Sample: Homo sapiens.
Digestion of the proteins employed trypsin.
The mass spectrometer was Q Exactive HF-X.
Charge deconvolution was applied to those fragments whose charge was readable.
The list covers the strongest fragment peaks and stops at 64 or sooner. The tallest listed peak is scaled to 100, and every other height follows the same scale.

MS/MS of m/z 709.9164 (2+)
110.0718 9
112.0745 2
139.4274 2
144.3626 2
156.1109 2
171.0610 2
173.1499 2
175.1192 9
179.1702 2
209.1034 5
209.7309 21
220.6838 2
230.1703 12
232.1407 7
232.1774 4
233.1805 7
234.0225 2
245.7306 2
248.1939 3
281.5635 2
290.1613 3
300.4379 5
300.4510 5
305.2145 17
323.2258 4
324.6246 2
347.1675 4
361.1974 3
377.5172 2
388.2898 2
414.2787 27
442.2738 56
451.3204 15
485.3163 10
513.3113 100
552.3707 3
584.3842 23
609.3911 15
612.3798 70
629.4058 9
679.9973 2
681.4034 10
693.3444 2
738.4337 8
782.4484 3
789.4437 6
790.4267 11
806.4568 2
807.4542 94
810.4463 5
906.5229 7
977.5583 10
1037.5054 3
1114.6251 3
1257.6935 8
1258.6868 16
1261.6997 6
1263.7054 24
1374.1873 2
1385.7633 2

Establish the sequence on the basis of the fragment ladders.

Since the precursor at m/z 709.9164 has charge 2+, its neutral mass is 1417.818 Da.

y series, reading in from the C-terminus, initial value water plus a proton (19.018):
y1 451.3204: +432.3026 = K(+304.21)
y2 552.3707: +101.0503 = T
y3 609.3911: +57.0204 = G
y4 738.4337: +129.0426 = E
y5 807.4542: +69.0205 = S(-18.01)
y6 906.5229: +99.0687 = V
y7 977.5583: +71.0354 = A
Subtracting the last y ion from MH+: 441.27 = H with the terminal +304.21

b ions read from the N-terminal end; the starting point is a proton (1.007):
b1 442.2738: +441.2665 = H with the terminal +304.21
b2 513.3113: +71.0375 = A
b3 612.3798: +99.0685 = V
b4 681.4034: +69.0236 = S(-18.01)
b5 810.4463: +129.0429 = E
Taking water and the last b ion from MH+ leaves 590.37 = an unread stretch

The match is the peptide [TMTpro]-HAVS[Dehydrated]EGTK[TMTpro]. Its calculated mass is 1417.817 Da.

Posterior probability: 0.90
Fragment matches: immonium H (110.0718) | cleaved tag (305.2145) | a1 (414.2787) | b1 (442.2738) | y1 (451.3204) | a2 (485.3163) | b2 (513.3113) | y2 (552.3707) | a3 (584.3842) | y3 (609.3911) | b3 (612.3798) | b4 (681.4034) | y4 (738.4337) | a5 (782.4484) | y5-H2O (789.4437) | y5-NH3 (790.4267) | y5 (807.4542) | b5 (810.4463) | y6 (906.5229) | y7 (977.5583)